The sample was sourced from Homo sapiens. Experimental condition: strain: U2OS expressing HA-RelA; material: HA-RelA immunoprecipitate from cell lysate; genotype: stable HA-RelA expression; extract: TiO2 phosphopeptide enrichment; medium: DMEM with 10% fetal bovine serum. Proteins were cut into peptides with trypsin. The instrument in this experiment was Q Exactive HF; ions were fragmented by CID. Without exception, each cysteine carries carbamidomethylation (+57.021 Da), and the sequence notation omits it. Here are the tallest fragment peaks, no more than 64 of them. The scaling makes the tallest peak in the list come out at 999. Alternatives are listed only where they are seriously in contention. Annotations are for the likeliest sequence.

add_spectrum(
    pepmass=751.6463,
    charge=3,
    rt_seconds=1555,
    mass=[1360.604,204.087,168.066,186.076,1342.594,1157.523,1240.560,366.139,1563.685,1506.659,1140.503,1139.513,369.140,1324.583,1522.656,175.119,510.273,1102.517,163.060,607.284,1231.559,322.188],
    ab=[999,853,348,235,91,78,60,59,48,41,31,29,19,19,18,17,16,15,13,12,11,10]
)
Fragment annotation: y1+ 175.119, y2+ 322.188, y4+ 510.273, y5-NH3+ 607.284, b3-H2O+ 369.140, ox HexNAc-2H2O 168.066, ox HexNAc-H2O 186.076, ox HexNAc 204.087, ox HexHexNAc 366.139, Y0+ 1157.523, Y1+ 1360.604, Y2+ 1563.685
Possible sequences:
  EEQFNSTFR, glycosylated (about 1095 Da of glycan, composition uncertain) (prob. 0.90)
Neutral mass: 2251.917 Da